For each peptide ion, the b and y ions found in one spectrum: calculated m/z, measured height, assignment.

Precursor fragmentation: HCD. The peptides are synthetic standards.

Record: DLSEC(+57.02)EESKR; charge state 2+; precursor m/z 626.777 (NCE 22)
<peaks>
175.1190 / 8 [y_1]
229.1183 / 21 [b_2]
316.1503 / 7 [b_3]
390.2459 / 9 [y_3]
404.6845 / 3 [y_6 2+]
445.1929 / 5 [b_4]
469.2058 / 10 [y_7 2+]
512.7219 / 100 [y_8 2+]
519.2885 / 8 [y_4]
569.2639 / 71 [y_9 2+]
648.3311 / 8 [y_5]
734.2662 / 3 [b_6]
808.3618 / 26 [y_6]
863.3087 / 5 [b_7]
937.4044 / 13 [y_7]
1024.4364 / 29 [y_8]
</peaks>

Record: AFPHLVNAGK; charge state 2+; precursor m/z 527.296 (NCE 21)
<peaks>
219.1128 / 5 [b_2]
418.2429 / 100 [y_8 2+]
488.2827 / 2 [y_5]
491.7771 / 3 [y_9 2+]
566.3085 / 1 [b_5]
601.3668 / 2 [y_6]
738.4257 / 2 [y_7]
835.4785 / 9 [y_8]
</peaks>

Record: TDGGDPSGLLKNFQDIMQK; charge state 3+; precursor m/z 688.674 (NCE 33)
<peaks>
147.1128 / 31 [y_1]
217.0819 / 56 [b_2]
274.1034 / 8 [b_3]
275.1714 / 15 [y_2]
406.2119 / 23 [y_3]
446.1518 / 12 [b_5]
519.2960 / 23 [y_4]
576.2975 / 2 [y_9 2+]
632.8395 / 4 [y_10 2+]
634.3229 / 12 [y_5]
717.8923 / 12 [y_12 2+]
761.4083 / 12 [y_13 2+]
762.3815 / 8 [y_6]
809.9347 / 100 [y_14 2+]
867.4482 / 4 [y_15 2+]
895.9589 / 4 [y_16 2+]
909.4499 / 10 [y_7]
924.4697 / 42 [y_17 2+]
981.9831 / 15 [y_18 2+]
1023.4928 / 21 [y_8]
1151.5878 / 17 [y_9]
1264.6719 / 12 [y_10]
</peaks>

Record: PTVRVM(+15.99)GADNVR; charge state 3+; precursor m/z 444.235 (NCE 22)
<peaks>
175.1190 / 2 [y_1]
199.1077 / 8 [b_2]
277.1765 / 1 [b_5 2+]
350.6942 / 3 [b_6 2+]
388.2303 / 4 [y_3]
414.7234 / 1 [b_8 2+]
454.2773 / 3 [b_4]
472.2369 / 3 [b_9 2+]
503.2572 / 3 [y_4]
517.2640 / 7 [y_9 2+]
529.2584 / 2 [b_10 2+]
566.7982 / 53 [y_10 2+]
574.2944 / 1 [y_5]
617.3221 / 100 [y_11 2+]
631.3158 / 4 [y_6]
</peaks>

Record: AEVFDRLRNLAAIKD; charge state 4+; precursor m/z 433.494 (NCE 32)
<peaks>
134.0448 / 17 [y_1]
201.0870 / 38 [b_2]
262.1397 / 38 [y_2]
375.2238 / 3 [y_3]
390.5753 / 4 [y_10 3+]
428.9176 / 1 [y_11 3+]
446.2609 / 4 [y_4]
477.9404 / 14 [y_12 3+]
510.9632 / 32 [y_13 3+]
517.2980 / 2 [y_5]
551.2936 / 2 [b_9 2+]
553.9774 / 15 [y_14 3+]
585.3593 / 6 [y_10 2+]
607.8356 / 23 [b_10 2+]
642.8727 / 5 [y_11 2+]
643.3542 / 100 [b_11 2+]
678.8727 / 5 [b_12 2+]
716.4070 / 4 [y_12 2+]
</peaks>

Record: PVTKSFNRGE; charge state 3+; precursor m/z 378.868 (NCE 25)
<peaks>
197.1284 / 11 [b_2]
257.1552 / 5 [b_5 2+]
298.1761 / 5 [b_3]
361.1830 / 5 [y_3]
419.2143 / 21 [y_7 2+]
469.7382 / 78 [y_8 2+]
475.2259 / 21 [y_4]
519.2723 / 100 [y_9 2+]
622.2944 / 20 [y_5]
709.3264 / 67 [y_6]
837.4213 / 14 [y_7]
</peaks>

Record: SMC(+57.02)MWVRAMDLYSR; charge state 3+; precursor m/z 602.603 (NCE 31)
<peaks>
175.1190 / 4 [y_1]
219.0798 / 8 [b_2]
379.1104 / 7 [b_3]
425.2143 / 3 [y_3]
506.2556 / 9 [y_8 2+]
538.2984 / 15 [y_4]
555.7899 / 11 [y_9 2+]
648.8295 / 33 [y_10 2+]
653.3253 / 7 [y_5]
714.3497 / 38 [y_11 2+]
784.3658 / 2 [y_6]
794.3651 / 100 [y_12 2+]
855.4029 / 3 [y_7]
859.8853 / 3 [y_13 2+]
</peaks>